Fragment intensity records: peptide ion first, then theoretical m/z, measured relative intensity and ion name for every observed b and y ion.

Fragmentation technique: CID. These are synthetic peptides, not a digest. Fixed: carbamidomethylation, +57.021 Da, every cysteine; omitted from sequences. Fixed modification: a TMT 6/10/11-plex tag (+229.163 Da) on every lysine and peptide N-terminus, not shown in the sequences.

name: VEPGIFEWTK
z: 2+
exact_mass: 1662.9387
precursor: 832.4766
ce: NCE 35
• 329.239|19 [b1]
• 376.276|12 [y1]
• 458.281|62 [b2]
• 477.323|15 [y2]
• 526.803|1 [y6 2+]
• 555.334|2 [b3]
• 603.840|4 [y8 2+]
• 612.355|6 [b4]
• 663.403|34 [y3]
• 725.440|16 [b5]
• 792.445|13 [y4]
• 872.508|7 [b6]
• 939.514|25 [y5]
• 1001.551|22 [b7]
• 1052.598|5 [y6]
• 1109.619|5 [y7]
• 1187.630|7 [b8]
• 1206.672|100 [y8]
• 1288.677|6 [b9]
• 1335.715|19 [y9]
END

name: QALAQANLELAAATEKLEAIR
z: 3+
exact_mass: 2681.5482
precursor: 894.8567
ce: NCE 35
• 288.203|1 [y2]
• 358.229|21 [b1]
• 359.240|16 [y3]
• 429.266|27 [b2]
• 479.816|20 [y6 2+]
• 488.283|7 [y4]
• 542.350|40 [b3]
• 544.337|2 [y7 2+]
• 594.861|9 [y8 2+]
• 601.367|9 [y5]
• 613.387|32 [b4]
• 630.380|14 [y9 2+]
• 665.898|15 [y10 2+]
• 701.417|12 [y11 2+]
• 741.446|38 [b5]
• 757.959|21 [y12 2+]
• 812.483|22 [b6]
• 822.480|10 [y13 2+]
• 879.022|7 [y14 2+]
• 926.526|24 [b7]
• 936.044|12 [y15 2+]
• 958.625|12 [y6]
• 971.562|26 [y16 2+]
• 1035.591|25 [y17 2+]
• 1039.610|11 [b8]
• 1041.602|13 [b16 2+]
• 1071.110|54 [y18 2+]
• 1087.667|12 [y7]
• 1098.144|20 [b17 2+]
• 1127.652|39 [y19 2+]
• 1162.665|100 [b18 2+]
• 1168.652|22 [b9]
• 1188.715|27 [y8]
• 1198.183|28 [b19 2+]
• 1254.725|67 [b20 2+]
• 1259.752|28 [y9]
• 1281.736|8 [b10]
• 1330.789|32 [y10]
• 1352.774|9 [b11]
• 1401.826|23 [y11]
• 1423.811|5 [b12]
• 1494.848|2 [b13]
• 1514.910|11 [y12]
• 1643.953|8 [y13]
• 1724.938|4 [b15]
• 1757.037|2 [y14]
• 1871.080|2 [y15]
• 1942.117|2 [y16]
END

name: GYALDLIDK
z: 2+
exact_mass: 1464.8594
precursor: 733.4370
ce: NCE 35
• 287.192|8 [b1]
• 376.276|3 [y1]
• 450.255|17 [b2]
• 491.303|6 [y2]
• 521.292|25 [b3]
• 590.345|2 [y8 2+]
• 604.387|12 [y3]
• 634.376|20 [b4]
• 717.471|84 [y4]
• 749.403|100 [b5]
• 832.498|20 [y5]
• 862.487|11 [b6]
• 945.582|17 [y6]
• 1016.619|19 [y7]
• 1179.682|6 [y8]
END

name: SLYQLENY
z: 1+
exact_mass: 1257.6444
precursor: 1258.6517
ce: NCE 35
• 430.286|29 [b2]
• 593.350|63 [b3]
• 721.408|100 [b4]
• 834.492|60 [b5]
• 963.535|97 [b6]
• 1077.578|37 [b7]
END

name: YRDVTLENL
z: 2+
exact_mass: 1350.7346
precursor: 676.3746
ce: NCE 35
• 246.145|4 [y2]
• 393.234|2 [b1]
• 432.742|7 [b5 2+]
• 480.261|4 [y8 2+]
• 488.271|4 [y4]
• 489.285|17 [b6 2+]
• 549.335|4 [b2]
• 553.806|96 [b7 2+]
• 589.319|7 [y5]
• 610.827|100 [b8 2+]
• 664.362|43 [b3]
• 688.388|4 [y6]
• 763.430|7 [b4]
• 864.478|7 [b5]
• 959.516|4 [y8]
• 977.562|11 [b6]
• 1106.604|17 [b7]
END

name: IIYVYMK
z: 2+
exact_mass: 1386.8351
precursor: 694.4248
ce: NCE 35
• 343.254|56 [b1]
• 376.276|100 [y1]
• 456.338|10 [b2]
• 507.316|12 [y2]
• 523.301|5 [y6 2+]
• 619.402|28 [b3]
• 670.380|10 [y3]
• 769.448|13 [y4]
• 881.533|40 [b5]
• 932.511|14 [y5]
• 1012.574|64 [b6]
• 1045.595|58 [y6]
END

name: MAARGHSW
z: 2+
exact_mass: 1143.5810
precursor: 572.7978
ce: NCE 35
• 205.097|4 [y1]
• 243.608|1 [y4 2+]
• 292.129|15 [y2]
• 330.197|11 [b4 2+]
• 358.707|43 [b5 2+]
• 361.211|26 [b1]
• 392.696|4 [y7 2+]
• 427.237|100 [b6 2+]
• 429.188|10 [y3]
• 432.248|18 [b2]
• 470.753|71 [b7 2+]
• 486.210|15 [y4]
• 503.285|18 [b3]
• 642.311|14 [y5]
• 659.386|22 [b4]
• 713.348|19 [y6]
• 716.407|10 [b5]
• 784.385|53 [y7]
• 853.466|12 [b6]
• 940.498|3 [b7]
END

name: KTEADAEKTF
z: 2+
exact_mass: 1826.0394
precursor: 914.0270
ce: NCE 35
• 502.295|3 [b5 2+]
• 587.428|19 [b1]
• 602.335|1 [b7 2+]
• 624.392|26 [y3]
• 688.476|5 [b2]
• 753.434|5 [y4]
• 780.964|37 [b8 2+]
• 817.518|30 [b3]
• 824.472|92 [y5]
• 831.487|30 [b9 2+]
• 888.555|7 [b4]
• 939.498|7 [y6]
• 1003.582|100 [b5]
• 1010.536|16 [y7]
• 1074.620|6 [b6]
• 1139.578|5 [y8]
• 1203.662|23 [b7]
• 1240.626|21 [y9]
END

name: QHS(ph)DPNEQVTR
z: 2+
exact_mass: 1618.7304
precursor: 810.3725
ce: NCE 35
• 358.229|10 [b1]
• 495.288|6 [b2]
• 503.294|6 [y4]
• 559.229|1 [b7 2+]
• 563.232|3 [y9 2+]
• 623.259|5 [b8 2+]
• 631.762|3 [y10 2+]
• 632.336|2 [y5]
• 672.793|2 [b9 2+]
• 723.317|6 [b10 2+]
• 746.379|32 [y6]
• 777.313|55 [b4]
• 843.432|100 [y7]
• 958.459|12 [y8]
• 1117.451|4 [b7]
• 1125.457|2 [y9]
END

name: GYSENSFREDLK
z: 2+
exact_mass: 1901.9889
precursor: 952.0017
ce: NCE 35
• 376.276|16 [y1]
• 450.255|4 [b2]
• 489.360|85 [y2]
• 518.803|2 [y6 2+]
• 537.287|3 [b3]
• 562.319|3 [y7 2+]
• 604.387|9 [y3]
• 619.341|11 [y8 2+]
• 650.312|3 [b9 2+]
• 666.330|15 [b4]
• 683.862|4 [y9 2+]
• 707.825|49 [b10 2+]
• 727.378|2 [y10 2+]
• 733.429|10 [y4]
• 764.367|7 [b11 2+]
• 780.373|9 [b5]
• 808.910|5 [y11 2+]
• 867.405|4 [b6]
• 889.530|6 [y5]
• 1014.473|1 [b7]
• 1036.599|5 [y6]
• 1123.631|13 [y7]
• 1170.574|11 [b8]
• 1237.674|17 [y8]
• 1299.617|8 [b9]
• 1366.716|5 [y9]
• 1414.644|100 [b10]
• 1453.748|6 [y10]
• 1527.728|10 [b11]
• 1616.812|1 [y11]
END

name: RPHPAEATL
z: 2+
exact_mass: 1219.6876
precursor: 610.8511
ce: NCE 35
• 233.150|3 [y2]
• 359.222|8 [b4 2+]
• 386.271|26 [b1]
• 394.740|32 [b5 2+]
• 433.229|1 [y4]
• 459.261|82 [b6 2+]
• 483.324|2 [b2]
• 494.780|100 [b7 2+]
• 504.266|11 [y5]
• 545.304|92 [b8 2+]
• 601.319|83 [y6]
• 620.383|30 [b3]
• 717.436|1 [b4]
• 788.473|3 [b5]
• 835.431|19 [y8]
• 917.515|5 [b6]
• 988.553|8 [b7]
END

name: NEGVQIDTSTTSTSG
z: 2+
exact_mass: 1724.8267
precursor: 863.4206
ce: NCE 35
• 473.256|11 [b2]
• 629.346|78 [b4]
• 640.278|33 [y7]
• 741.326|22 [y8]
• 757.404|100 [b5]
• 870.488|56 [b6]
• 969.437|33 [y10]
• 985.515|22 [b7]
• 1086.563|56 [b8]
• 1097.496|44 [y11]
• 1173.595|33 [b9]
• 1274.643|33 [b10]
• 1375.690|67 [b11]
• 1462.722|11 [b12]
END